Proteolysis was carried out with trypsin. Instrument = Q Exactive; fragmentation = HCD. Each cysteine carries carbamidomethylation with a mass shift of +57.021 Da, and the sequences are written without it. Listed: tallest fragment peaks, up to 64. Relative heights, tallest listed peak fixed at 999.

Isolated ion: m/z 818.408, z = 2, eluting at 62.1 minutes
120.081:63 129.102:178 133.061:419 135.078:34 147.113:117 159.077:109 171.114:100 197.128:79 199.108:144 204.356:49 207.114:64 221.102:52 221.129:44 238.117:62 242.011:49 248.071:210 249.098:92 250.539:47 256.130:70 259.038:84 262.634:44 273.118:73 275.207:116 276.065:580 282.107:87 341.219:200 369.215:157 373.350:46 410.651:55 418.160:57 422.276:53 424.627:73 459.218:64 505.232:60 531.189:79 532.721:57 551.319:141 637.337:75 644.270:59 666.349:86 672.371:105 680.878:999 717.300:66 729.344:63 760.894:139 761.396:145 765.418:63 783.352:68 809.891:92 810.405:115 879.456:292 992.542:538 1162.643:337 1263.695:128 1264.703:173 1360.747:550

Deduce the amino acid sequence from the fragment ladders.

Taking the precursor at m/z 818.408 with its charge of 2+, we get a neutral mass of 1634.801 Da.

In the y series, reading runs from the C-terminus and begins at water plus a proton (19.018):
y1 147.113: +128.095 = K
y2 275.207: +128.094 = K
y3 422.276: +147.069 = F
y4 551.319: +129.043 = E
y5 666.349: +115.030 = D
y6 765.418: +99.069 = V
y7 879.456: +114.038 = N
y8 992.542: +113.086 = L/I
y10 1162.643: +170.101 = maybe A + V, or G + L/I; order not shown
y11 1263.695: +101.052 = T
y12 1360.747: +97.052 = P
Between the last y ion and the whole peptide (MH+): 275.06 = maybe C(+57.02) + D; order not shown

With a proton (1.007) as the starting point, the b ladder from the N-terminus reads:
b2 276.065: +275.058 = maybe C(+57.02) + D; order not shown
b(n) 531.189: +255.124 = residues not identified by this step
b(n) 644.270: +113.081 = L/I

Between the cleavages of b 531.189 and y 1162.643, by the precursor mass: 57.02 = G

What the steps support is [gap 275.058]PTGLLNVDEFKK; they leave the rest open. L = Leu or Ile.

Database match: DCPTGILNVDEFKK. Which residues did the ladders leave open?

DC(+57.02) weighs 275.058, for the gap of 275.058.
Total: 1634.797 Da calculated, 1634.801 Da from the precursor.

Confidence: 99%
Labelled peaks: 680.878: y12++ | 276.065: b2 | 1360.747: y12 | 992.542: y8 | 1162.643: y10 | 879.456: y7 | 248.071: a2 | 341.219: int(ILN) | 129.102: y1-H2O | 1264.703: y11 iso1 | 369.215: int(PTGI) | 761.396: y13++ iso1 | 199.108: int(PT) | 551.319: y4 | 760.894: y13++ | 1263.695: y11 | 147.113: y1 | 275.207: y2 | 159.077: int(TG) | 672.371: y12-NH3++ | 171.114: int(GI) | 809.891: prec-NH3++ | 666.349: y5 | 531.189: b5 | 256.130: int(PTG) | 120.081: F immonium | 765.418: y6 | 238.117: int(PTG-H2O) | 644.270: b6 | 422.276: y3